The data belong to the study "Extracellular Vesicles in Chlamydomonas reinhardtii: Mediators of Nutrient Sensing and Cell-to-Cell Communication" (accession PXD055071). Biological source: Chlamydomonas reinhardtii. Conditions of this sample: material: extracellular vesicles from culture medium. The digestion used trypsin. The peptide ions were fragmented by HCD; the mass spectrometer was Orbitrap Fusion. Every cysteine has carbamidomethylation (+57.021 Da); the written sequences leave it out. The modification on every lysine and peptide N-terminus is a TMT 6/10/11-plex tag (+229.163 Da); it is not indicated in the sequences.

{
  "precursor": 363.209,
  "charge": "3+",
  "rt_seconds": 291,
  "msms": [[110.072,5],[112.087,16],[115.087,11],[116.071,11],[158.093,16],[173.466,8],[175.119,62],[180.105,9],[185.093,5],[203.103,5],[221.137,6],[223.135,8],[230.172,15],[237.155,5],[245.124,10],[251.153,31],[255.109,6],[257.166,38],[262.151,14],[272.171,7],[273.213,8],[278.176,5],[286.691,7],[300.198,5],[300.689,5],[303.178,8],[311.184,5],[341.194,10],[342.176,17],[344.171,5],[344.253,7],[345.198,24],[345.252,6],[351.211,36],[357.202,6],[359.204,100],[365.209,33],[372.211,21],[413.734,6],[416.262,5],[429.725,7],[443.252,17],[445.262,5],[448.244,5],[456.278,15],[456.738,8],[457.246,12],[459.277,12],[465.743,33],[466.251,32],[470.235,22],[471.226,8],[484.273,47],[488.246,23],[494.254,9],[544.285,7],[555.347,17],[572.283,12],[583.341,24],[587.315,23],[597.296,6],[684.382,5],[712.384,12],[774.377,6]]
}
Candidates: {"DRVEPSR": "secure, 99%"}
Stretches of unproven order: none
Assigned peaks: {"immonium R-NH3": 112.087, "y1-NH3": 158.093, "y1": 175.119, "y3^2": 180.105, "internal PS": 185.093, "cleaved tag": 230.172, "y2-NH3": 245.124, "b2^2": 251.153, "y2": 262.151, "b3^2": 300.689, "y3-H2O": 341.194, "y3-NH3": 342.176, "b1": 345.198, "parent-H2O^3": 357.202, "y3": 359.204, "b4^2": 365.209, "y6^2": 372.211, "b5^2": 413.734, "b6-H2O^2": 448.244, "y4-H2O": 470.235, "b2-NH3": 484.273, "y4": 488.246, "b3-NH3": 583.341, "y5": 587.315, "b4-NH3": 712.384}